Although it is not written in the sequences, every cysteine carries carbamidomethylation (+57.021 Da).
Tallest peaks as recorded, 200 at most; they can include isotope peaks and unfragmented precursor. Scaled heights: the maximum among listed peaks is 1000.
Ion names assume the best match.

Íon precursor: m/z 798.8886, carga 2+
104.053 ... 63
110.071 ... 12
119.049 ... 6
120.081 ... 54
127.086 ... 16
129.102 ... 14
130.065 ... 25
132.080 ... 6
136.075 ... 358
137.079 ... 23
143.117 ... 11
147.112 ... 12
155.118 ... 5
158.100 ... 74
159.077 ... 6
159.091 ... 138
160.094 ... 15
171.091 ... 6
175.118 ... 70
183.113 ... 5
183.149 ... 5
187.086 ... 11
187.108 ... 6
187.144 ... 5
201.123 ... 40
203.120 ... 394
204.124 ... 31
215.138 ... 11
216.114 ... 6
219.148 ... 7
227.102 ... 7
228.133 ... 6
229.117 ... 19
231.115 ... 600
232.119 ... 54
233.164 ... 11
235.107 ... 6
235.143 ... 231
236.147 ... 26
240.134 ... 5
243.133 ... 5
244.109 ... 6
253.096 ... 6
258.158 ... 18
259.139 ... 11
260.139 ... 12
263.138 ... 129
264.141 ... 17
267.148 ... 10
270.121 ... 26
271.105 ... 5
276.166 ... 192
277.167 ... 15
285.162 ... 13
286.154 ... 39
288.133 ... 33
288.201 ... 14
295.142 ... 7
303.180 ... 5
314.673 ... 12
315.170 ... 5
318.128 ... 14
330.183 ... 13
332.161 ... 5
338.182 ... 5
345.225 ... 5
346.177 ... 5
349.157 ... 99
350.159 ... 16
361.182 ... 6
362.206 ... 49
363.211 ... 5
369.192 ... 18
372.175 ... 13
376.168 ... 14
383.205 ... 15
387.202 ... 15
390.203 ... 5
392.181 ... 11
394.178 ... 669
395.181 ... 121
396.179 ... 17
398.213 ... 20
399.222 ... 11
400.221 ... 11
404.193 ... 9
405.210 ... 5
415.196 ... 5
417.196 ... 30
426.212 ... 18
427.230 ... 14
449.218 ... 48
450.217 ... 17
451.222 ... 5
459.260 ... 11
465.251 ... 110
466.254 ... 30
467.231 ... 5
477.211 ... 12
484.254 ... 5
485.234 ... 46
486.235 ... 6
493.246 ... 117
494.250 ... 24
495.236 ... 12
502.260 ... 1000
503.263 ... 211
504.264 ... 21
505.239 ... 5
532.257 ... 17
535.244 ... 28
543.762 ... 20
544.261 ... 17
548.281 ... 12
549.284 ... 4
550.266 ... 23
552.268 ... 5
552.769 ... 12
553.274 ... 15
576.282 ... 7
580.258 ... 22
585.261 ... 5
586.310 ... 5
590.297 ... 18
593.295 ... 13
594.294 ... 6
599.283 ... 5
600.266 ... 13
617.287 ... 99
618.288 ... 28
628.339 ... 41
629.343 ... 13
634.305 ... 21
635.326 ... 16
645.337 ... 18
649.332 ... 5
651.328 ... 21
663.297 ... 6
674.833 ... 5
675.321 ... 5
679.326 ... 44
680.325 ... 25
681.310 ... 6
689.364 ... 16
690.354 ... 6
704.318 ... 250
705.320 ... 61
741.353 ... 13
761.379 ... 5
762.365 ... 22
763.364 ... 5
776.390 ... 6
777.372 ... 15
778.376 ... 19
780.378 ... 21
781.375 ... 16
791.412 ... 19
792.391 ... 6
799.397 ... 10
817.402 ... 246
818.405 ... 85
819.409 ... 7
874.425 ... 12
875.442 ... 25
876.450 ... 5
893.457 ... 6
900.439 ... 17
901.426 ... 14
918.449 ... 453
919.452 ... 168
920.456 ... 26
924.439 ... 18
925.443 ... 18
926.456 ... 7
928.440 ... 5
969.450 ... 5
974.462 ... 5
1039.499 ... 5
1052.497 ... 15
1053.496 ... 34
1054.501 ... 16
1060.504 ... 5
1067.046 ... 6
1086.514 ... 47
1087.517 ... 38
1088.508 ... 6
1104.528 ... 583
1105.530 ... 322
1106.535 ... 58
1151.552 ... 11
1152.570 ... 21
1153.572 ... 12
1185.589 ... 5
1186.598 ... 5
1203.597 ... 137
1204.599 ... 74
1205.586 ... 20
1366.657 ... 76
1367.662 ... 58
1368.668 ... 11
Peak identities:
  104.053 imm M
  136.075 imm Y
  137.079 imm Y isotope
  159.091 imm W
  160.094 imm W isotope
  175.118 y1
  183.113 int LS-H2O
  187.144 int TL-CO
  201.123 int LS
  203.120 a2
  204.124 a2 isotope
  215.138 int TL
  227.102 int PE
  231.115 b2
  232.119 b2 isotope
  235.143 int VY-CO
  236.147 int VY-CO isotope
  258.158 y2-H2O
  259.139 y2-NH3
  260.139 int WT-CO
  263.138 int VY
  264.141 int VY isotope
  270.121 int WT-H2O
  276.166 y2
  277.167 y2 isotope
  286.154 int VW
  288.133 int WT
  362.206 int VYV
  363.211 int VYV isotope
  376.168 b3-H2O
  387.202 y3-H2O
  394.178 b3
  395.181 b3 isotope
  405.210 y3
  417.196 int TLSD
  449.218 int YVW
  450.217 int YVW isotope
  451.222 int YVW 2nd isotope
  465.251 a4
  466.254 a4 isotope
  484.254 y4-H2O
  485.234 y4-NH3
  486.235 y4-NH3 isotope
  493.246 b4
  494.250 b4 isotope
  502.260 y4
  503.263 y4 isotope
  504.264 y4 2nd isotope
  543.762 y9-H2O++
  544.261 y9-H2O++ isotope
  548.281 int VYVW
  549.284 int VYVW isotope
  550.266 int YVWT
  552.769 y9++
  553.274 y9++ isotope
  593.295 y10-H2O++
  600.266 y5-NH3
  617.287 y5
  618.288 y5 isotope
  651.328 a5
  674.833 y11-H2O++
  675.321 y11-NH3++
  679.326 b5
  680.325 b5 isotope
  704.318 y6
  705.320 y6 isotope
  762.365 b6-H2O
  763.364 b6-H2O isotope
  780.378 b6
  781.375 b6 isotope
  817.402 y7
  818.405 y7 isotope
  819.409 y7 2nd isotope
  875.442 b7-H2O
  876.450 b7-H2O isotope
  893.457 b7
  900.439 y8-H2O
  901.426 y8-NH3
  918.449 y8
  919.452 y8 isotope
  920.456 y8 2nd isotope
  1086.514 y9-H2O
  1087.517 y9-H2O isotope
  1104.528 y9
  1105.530 y9 isotope
  1106.535 y9 2nd isotope
  1185.589 y10-H2O
  1186.598 y10-H2O isotope
  1203.597 y10
  1204.599 y10 isotope
  1366.657 y11
  1367.662 y11 isotope
  1368.668 y11 2nd isotope
Possible sequences: {"MVYVWTLSDPETR": "almost certain, 99%"}
Modified residues: none; Intensity explained: 86%; Backbone bonds with an ion: 11 of 12; Source protein: WD repeat-containing protein 1 (WDR1, O75083); Neutral mass: 1595.763 Da; Order taken from the database: M1-V2

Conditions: Species of origin: Homo sapiens. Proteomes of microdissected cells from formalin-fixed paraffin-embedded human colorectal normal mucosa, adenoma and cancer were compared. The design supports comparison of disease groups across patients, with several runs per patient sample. Recorded for this sample: material: colorectal tissue, microdissected cells (FFPE); clinical group: cancer. Fragmentation mode: HCD.